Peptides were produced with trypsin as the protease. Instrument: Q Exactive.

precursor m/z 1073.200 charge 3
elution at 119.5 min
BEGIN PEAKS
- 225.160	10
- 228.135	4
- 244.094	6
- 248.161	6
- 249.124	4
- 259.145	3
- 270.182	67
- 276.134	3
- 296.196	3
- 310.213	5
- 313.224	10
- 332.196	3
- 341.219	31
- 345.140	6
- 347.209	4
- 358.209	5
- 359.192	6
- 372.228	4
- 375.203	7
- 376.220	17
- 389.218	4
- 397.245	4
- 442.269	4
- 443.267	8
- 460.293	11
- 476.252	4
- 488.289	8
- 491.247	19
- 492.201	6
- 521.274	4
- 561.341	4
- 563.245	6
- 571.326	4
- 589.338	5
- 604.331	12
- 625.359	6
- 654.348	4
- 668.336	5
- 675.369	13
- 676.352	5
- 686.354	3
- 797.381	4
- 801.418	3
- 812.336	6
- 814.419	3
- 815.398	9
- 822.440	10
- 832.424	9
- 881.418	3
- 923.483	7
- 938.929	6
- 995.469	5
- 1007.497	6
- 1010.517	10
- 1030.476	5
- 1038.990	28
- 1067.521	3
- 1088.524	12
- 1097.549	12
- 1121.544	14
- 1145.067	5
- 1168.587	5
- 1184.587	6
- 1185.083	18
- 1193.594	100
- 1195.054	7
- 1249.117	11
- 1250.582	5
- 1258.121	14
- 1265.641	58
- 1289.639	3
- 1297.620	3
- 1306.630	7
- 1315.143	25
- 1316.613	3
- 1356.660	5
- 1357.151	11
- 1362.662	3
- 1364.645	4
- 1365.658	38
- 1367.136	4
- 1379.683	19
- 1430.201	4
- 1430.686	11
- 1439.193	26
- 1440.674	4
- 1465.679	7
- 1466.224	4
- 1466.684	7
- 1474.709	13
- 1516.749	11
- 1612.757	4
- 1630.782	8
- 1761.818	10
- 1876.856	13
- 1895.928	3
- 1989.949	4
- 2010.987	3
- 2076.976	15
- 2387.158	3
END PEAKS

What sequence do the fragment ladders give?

Neutral precursor mass: 3216.578 Da, from m/z 1073.200 at charge 3+.

y ladder (C-terminus first), start = water + proton (19.018):
y2 248.161: +229.143 = a gap that could be K + T
y3 376.220: +128.059 = Q
y4 491.247: +115.027 = D
y5 604.331: +113.084 = L/I
y6 675.369: +71.038 = A
y7 822.440: +147.071 = F
y8 923.483: +101.043 = T
y9 1010.517: +87.034 = S
y10 1097.549: +87.032 = S
y11 1168.587: +71.038 = A
y12 1265.641: +97.054 = P
y13 1379.683: +114.042 = N
y14 1516.749: +137.066 = H
y15 1630.782: +114.033 = N
y16 1761.818: +131.036 = M
y17 1876.856: +115.038 = D
y18 1989.949: +113.093 = L/I
y19 2076.976: +87.027 = S
From the last y ion to the intact peptide (MH+): 1140.61 = a gap of unknown composition

Start at 1.007 (a proton) and follow the b series from the N-terminus:
b? 270.182: +269.175 = a gap that could be L/I + R
b? 341.219: +71.037 = A
b? 488.289: +147.070 = F
b? 589.338: +101.049 = T
b? 832.424: +243.086 = a gap that could be D + Q, or E + N, or G + W

Across the two ladders, b 832.424 to the complement of y 2076.976: 309.19 = a gap of unknown composition

Result: <gap 269.175>AFT<gap 243.086><gap 309.19>SLDMNHNPASSTFALDQ<gap 229.143>, incomplete where a mass is shown. I and L are not distinguished.

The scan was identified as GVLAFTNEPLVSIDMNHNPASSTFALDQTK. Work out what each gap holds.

Gap 269.175 -> GVL (269.174)
Gap 243.086 -> NE (243.086)
Gap 309.19 -> PLV (309.205)
Gap 229.143 -> TK (229.143)
Its calculated mass is 3216.576 Da, and the precursor gives 3216.578.

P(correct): 0.99
Peak assignments: internal NE (244.094), y2 (248.161), internal FT (249.124), b3 (270.182), internal PLV (310.213), a4 (313.224), internal LAF (332.196), b4 (341.219), internal TNE (345.140), y3-H2O (358.209), y3-NH3 (359.192), y3 (376.220), internal PLVS (397.245), a5 (460.293), b5 (488.289), y4 (491.247), a6 (561.341), b6-H2O (571.326), b6 (589.338), y5 (604.331), internal PLVSID (625.359), y6 (675.369), b7-NH3 (686.354), b8-H2O (814.419), b8-NH3 (815.398), y7 (822.440), b8 (832.424), y16²⁺ (881.418), y8 (923.483), y17²⁺ (938.929), y18²⁺ (995.469), y9 (1010.517), y19-NH3²⁺ (1030.476), y19²⁺ (1038.990), precursor-NH3³⁺ (1067.521), y20²⁺ (1088.524), y10 (1097.549), y21²⁺ (1145.067), y11 (1168.587), y22-H2O²⁺ (1184.587), y22-NH3²⁺ (1185.083), y22²⁺ (1193.594), y23-H2O²⁺ (1249.117), y23²⁺ (1258.121), y12 (1265.641), y24-NH3²⁺ (1306.630), y24²⁺ (1315.143), y25-H2O²⁺ (1356.660), y25-NH3²⁺ (1357.151), y13-NH3 (1362.662), y25²⁺ (1365.658), y13 (1379.683), y26-H2O²⁺ (1430.201), y26-NH3²⁺ (1430.686), y26²⁺ (1439.193), y27²⁺ (1474.709), y14 (1516.749), y15 (1630.782), y16 (1761.818), y17 (1876.856), y18 (1989.949), y19 (2076.976)